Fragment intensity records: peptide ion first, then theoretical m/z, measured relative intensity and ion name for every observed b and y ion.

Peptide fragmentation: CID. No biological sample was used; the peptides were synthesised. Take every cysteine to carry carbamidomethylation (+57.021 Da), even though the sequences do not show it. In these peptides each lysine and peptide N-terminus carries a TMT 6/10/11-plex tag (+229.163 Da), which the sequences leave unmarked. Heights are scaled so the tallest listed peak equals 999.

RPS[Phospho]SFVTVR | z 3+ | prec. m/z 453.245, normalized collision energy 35
• 175.119(490) <y_1>
• 188.121(20) <y_3++>
• 193.639(180) <b_1++>
• 237.655(80) <y_4++>
• 242.166(70) <b_2++>
• 274.187(100) <y_2>
• 311.190(230) <y_5++>
• 325.665(180) <b_3++>
• 354.706(150) <y_6++>
• 369.181(180) <b_4++>
• 375.235(739) <y_3>
• 386.271(180) <b_1>
• 438.205(609) <y_7++>
• 442.715(819) <b_5++>
• 474.303(999) <y_4>
• 483.324(30) <b_2>
• 486.731(80) <y_8++>
• 492.249(649) <b_6++>
• 542.773(30) <b_7++>
• 592.307(250) <b_8++>
• 621.372(430) <y_5>
• 650.322(10) <b_3>
• 708.404(549) <y_6>
• 875.402(60) <y_7>
• 972.455(20) <y_8>
• 983.491(10) <b_6>

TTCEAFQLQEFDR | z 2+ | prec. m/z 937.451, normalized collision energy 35
• 290.146(30) <y_2>
• 331.218(170) <b_1>
• 404.203(40) <y_6++>
• 432.266(150) <b_2>
• 437.214(290) <y_3>
• 566.257(160) <y_4>
• 577.285(50) <y_9++>
• 592.296(180) <b_3>
• 641.807(10) <y_10++>
• 694.315(300) <y_5>
• 721.339(889) <b_4>
• 772.346(30) <y_12++>
• 792.376(919) <b_5>
• 807.400(410) <y_6>
• 939.444(200) <b_6>
• 1067.503(869) <b_7>
• 1082.526(460) <y_8>
• 1153.564(749) <y_9>
• 1180.587(539) <b_8>
• 1282.606(250) <y_10>
• 1308.646(380) <b_9>
• 1437.688(400) <b_10>
• 1442.637(330) <y_11>
• 1543.685(509) <y_12>
• 1584.757(80) <b_11>
• 1699.783(999) <b_12>

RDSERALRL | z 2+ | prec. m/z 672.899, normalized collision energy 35
• 386.271(80) <b_1>
• 472.324(40) <y_4>
• 480.267(10) <y_8++>
• 501.298(140) <b_2>
• 529.301(40) <b_7++>
• 588.330(40) <b_3>
• 607.352(999) <b_8++>
• 628.425(120) <y_5>
• 717.373(70) <b_4>
• 844.500(150) <y_7>
• 873.474(10) <b_5>
• 959.527(60) <y_8>
• 1057.595(10) <b_7>

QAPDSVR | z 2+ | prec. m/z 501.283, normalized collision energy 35
• 175.119(140) <y_1>
• 274.187(20) <y_2>
• 358.229(140) <b_1>
• 361.219(799) <y_3>
• 429.266(260) <b_2>
• 476.246(40) <y_4>
• 573.299(100) <y_5>
• 641.346(999) <b_4>
• 644.336(140) <y_6>
• 728.378(140) <b_5>
• 827.446(170) <b_6>

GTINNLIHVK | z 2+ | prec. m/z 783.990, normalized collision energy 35
• 287.192(26) <b_1>
• 376.276(999) <y_1>
• 388.239(104) <b_2>
• 475.344(467) <y_2>
• 476.811(91) <y_6++>
• 501.323(117) <b_3>
• 533.832(26) <y_7++>
• 546.822(130) <b_8++>
• 590.374(26) <y_8++>
• 596.356(65) <b_9++>
• 612.403(830) <y_3>
• 615.366(130) <b_4>
• 640.898(26) <y_9++>
• 725.487(311) <y_4>
• 729.409(285) <b_5>
• 838.571(117) <y_5>
• 842.493(493) <b_6>
• 952.614(117) <y_6>
• 955.577(818) <b_7>
• 1066.657(208) <y_7>
• 1092.636(558) <b_8>
• 1179.741(78) <y_8>
• 1191.705(428) <b_9>
• 1280.789(26) <y_9>

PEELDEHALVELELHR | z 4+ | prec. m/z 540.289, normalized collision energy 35
• 175.119(40) <y_1>
• 213.135(50) <y_3++>
• 277.656(20) <y_4++>
• 312.178(120) <y_2>
• 334.198(160) <y_5++>
• 398.719(20) <y_6++>
• 406.231(80) <y_10+++>
• 425.262(320) <y_3>
• 448.253(30) <y_7++>
• 449.246(80) <y_11+++>
• 456.266(40) <b_2>
• 487.588(40) <y_12+++>
• 504.795(60) <y_8++>
• 525.283(130) <y_13+++>
• 554.305(270) <y_4>
• 575.783(270) <b_8++>
• 585.308(120) <b_3>
• 608.844(80) <y_10++>
• 632.325(400) <b_9++>
• 662.012(70) <b_15+++>
• 667.389(150) <y_5>
• 673.365(50) <y_11++>
• 681.859(380) <b_10++>
• 698.392(30) <b_4>
• 730.878(100) <y_12++>
• 746.380(999) <b_11++>
• 787.420(20) <y_13++>
• 796.431(40) <y_6>
• 802.922(200) <b_12++>
• 813.419(230) <b_5>
• 867.443(240) <b_13++>
• 895.500(10) <y_7>
• 923.985(10) <b_14++>
• 942.462(50) <b_6>

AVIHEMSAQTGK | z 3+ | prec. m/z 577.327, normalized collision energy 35
• 301.207(10) <b_1>
• 325.713(190) <b_4++>
• 331.705(10) <y_4++>
• 367.224(20) <y_5++>
• 376.276(400) <y_1>
• 390.234(939) <b_5++>
• 400.276(30) <b_2>
• 433.297(809) <y_2>
• 455.755(709) <b_6++>
• 476.260(30) <y_7++>
• 499.271(280) <b_7++>
• 513.360(150) <b_3>
• 534.345(729) <y_3>
• 540.781(120) <y_8++>
• 598.818(769) <b_9++>
• 609.311(20) <y_9++>
• 649.342(999) <b_10++>
• 650.419(330) <b_4>
• 662.403(320) <y_4>
• 677.853(50) <b_11++>
• 715.387(50) <y_11++>
• 733.441(150) <y_5>
• 779.461(120) <b_5>
• 820.473(200) <y_6>
• 910.502(40) <b_6>
• 951.513(90) <y_7>
• 997.534(20) <b_7>
• 1068.571(30) <b_8>
• 1080.556(10) <y_8>

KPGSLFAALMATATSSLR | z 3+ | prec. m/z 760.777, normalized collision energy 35
• 288.203(30) <y_2>
• 294.218(20) <b_1++>
• 342.744(20) <b_2++>
• 368.203(10) <y_7++>
• 375.235(90) <y_3>
• 403.722(10) <y_8++>
• 414.771(80) <b_4++>
• 462.267(120) <y_4>
• 469.242(10) <y_9++>
• 471.313(150) <b_5++>
• 544.847(210) <b_6++>
• 561.303(100) <y_11++>
• 563.315(180) <y_5>
• 580.366(420) <b_7++>
• 587.428(190) <b_1>
• 596.821(60) <y_12++>
• 615.884(859) <b_8++>
• 634.352(210) <y_6>
• 670.356(210) <y_13++>
• 672.426(999) <b_9++>
• 684.481(150) <b_2>
• 726.898(110) <y_14++>
• 735.400(569) <y_7>
• 737.946(529) <b_10++>
• 741.502(220) <b_3>
• 770.414(30) <y_15++>
• 773.465(290) <b_11++>
• 798.924(40) <y_16++>
• 806.437(400) <y_8>
• 823.989(230) <b_12++>
• 847.451(80) <y_17++>
• 859.507(80) <b_13++>
• 910.031(130) <b_14++>
• 937.477(340) <y_9>
• 941.618(50) <b_5>
• 953.547(150) <b_15++>
• 997.063(40) <b_16++>
• 1050.561(190) <y_10>
• 1053.605(50) <b_17++>
• 1088.687(30) <b_6>
• 1121.598(120) <y_11>
• 1159.724(30) <b_7>
• 1192.635(70) <y_12>
• 1230.761(50) <b_8>
• 1339.704(30) <y_13>
• 1343.845(20) <b_9>
• 1693.894(20) <y_17>

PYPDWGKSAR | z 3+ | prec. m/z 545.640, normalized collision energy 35
• 175.119(10) <y_1>
• 467.277(999) <y_6++>
• 490.286(40) <b_2>
• 524.790(30) <y_7++>
• 573.317(30) <y_8++>
• 651.866(30) <b_7++>
• 695.382(30) <b_8++>
• 702.366(490) <b_4>
• 730.901(50) <b_9++>